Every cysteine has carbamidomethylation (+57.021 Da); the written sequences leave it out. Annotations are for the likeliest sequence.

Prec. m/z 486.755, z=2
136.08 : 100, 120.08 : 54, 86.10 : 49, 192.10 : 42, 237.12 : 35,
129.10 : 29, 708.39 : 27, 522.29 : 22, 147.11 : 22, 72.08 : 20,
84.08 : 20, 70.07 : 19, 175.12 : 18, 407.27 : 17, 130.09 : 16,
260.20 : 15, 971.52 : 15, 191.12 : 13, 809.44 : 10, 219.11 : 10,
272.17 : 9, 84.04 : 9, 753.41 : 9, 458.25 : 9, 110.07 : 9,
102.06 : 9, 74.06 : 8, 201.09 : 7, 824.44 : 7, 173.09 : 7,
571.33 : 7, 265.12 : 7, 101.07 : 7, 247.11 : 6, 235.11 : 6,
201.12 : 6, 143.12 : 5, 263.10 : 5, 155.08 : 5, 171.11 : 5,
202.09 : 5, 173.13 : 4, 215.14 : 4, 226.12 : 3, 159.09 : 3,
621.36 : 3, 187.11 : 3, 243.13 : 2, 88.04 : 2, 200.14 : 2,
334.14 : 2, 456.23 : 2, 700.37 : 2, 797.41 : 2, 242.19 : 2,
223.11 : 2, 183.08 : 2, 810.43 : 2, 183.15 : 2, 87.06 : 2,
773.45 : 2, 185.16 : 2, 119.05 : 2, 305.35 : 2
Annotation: [(147.11, "y1 +K"), (260.20, "y2 +L"), (407.27, "y3 +F"), (522.29, "y4 +N[Deamidated]"), (621.36, "y5 +V"), (708.39, "y6 +S"), (809.44, "y7 +T"), (265.12, "b2 +YT"), (129.10, "y1-H2O"), (130.09, "y1-NH3"), (242.19, "y2-H2O"), (247.11, "b2-H2O"), (334.14, "b3-H2O"), (237.12, "a2"), (187.11, "int. SV"), (235.11, "int. N[Deamidated]F-CO"), (263.10, "int. N[Deamidated]F"), (72.08, "immonium V"), (74.06, "immonium T"), (84.08, "immonium K-NH3"), (86.10, "immonium L/I"), (120.08, "immonium F"), (136.08, "immonium Y")]
Top candidate: YTSVN[Deamidated]FLK
How sure: 99%
Molecular formula: C46H69N9O14
Matched intensity: 64%
Organism: Verticillium dahliae
Order not fixed by the main ion series: none

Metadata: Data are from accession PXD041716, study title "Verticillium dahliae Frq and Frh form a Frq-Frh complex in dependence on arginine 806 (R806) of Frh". Sample species: Verticillium dahliae JR2. The study tests whether the clock proteins Frq and Frh of the plant pathogenic fungus Verticillium dahliae form a complex, and whether this depends on arginine 806 of Frh. GFP pull-downs from strains expressing Frh-GFP or Frh(R806H)-GFP were compared with a wild-type control carrying free GFP, in three biological replicates. Digestion of the proteins employed trypsin. Instrument = Q Exactive HF. The peak lists were processed by MaxQuant, which moves fragments of known charge to their 1+ m/z.